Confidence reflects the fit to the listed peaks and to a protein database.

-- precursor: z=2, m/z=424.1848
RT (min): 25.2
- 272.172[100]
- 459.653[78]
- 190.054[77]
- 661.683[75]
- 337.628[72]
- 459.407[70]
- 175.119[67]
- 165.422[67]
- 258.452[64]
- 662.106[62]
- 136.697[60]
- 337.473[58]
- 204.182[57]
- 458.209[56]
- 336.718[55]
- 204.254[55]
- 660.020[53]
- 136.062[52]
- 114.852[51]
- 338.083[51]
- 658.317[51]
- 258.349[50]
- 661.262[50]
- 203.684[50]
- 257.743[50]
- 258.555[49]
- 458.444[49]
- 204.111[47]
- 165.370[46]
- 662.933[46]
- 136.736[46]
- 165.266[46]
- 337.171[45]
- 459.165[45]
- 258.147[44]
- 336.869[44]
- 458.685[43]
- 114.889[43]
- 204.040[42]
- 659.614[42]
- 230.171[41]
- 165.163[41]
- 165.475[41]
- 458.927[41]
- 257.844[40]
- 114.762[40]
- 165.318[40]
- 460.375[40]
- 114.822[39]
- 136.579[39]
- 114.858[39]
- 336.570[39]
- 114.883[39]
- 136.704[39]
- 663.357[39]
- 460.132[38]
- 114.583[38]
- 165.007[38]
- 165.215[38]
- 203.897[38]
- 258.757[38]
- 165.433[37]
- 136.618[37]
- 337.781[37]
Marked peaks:
y2	272.172
b1	190.054
y1	175.119
y6	658.317
Sequences that fit:
* (ac)-M(ox)EGAEPR 90%
PTMs: acetylation on the N-terminus and oxidation on M1
Calculated mass: 846.3542 Da
Matched intensity: 9%
Bonds covered: 3 of 6
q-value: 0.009
Neutral mass: 846.355 Da
Order taken from the database: E2-E5

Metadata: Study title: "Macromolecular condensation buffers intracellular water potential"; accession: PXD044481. This one is from Mus musculus. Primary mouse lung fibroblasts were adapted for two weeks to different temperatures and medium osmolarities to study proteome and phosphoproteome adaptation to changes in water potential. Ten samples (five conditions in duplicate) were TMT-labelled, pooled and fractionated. Recorded for this sample: material: primary lung fibroblasts; tmt channels: control, hypoosmotic, hyperosmotic, low temperature, high temperature (duplicates) mixed in one run. The sample was digested using trypsin. MS instrument: Q Exactive | fragmentation: HCD.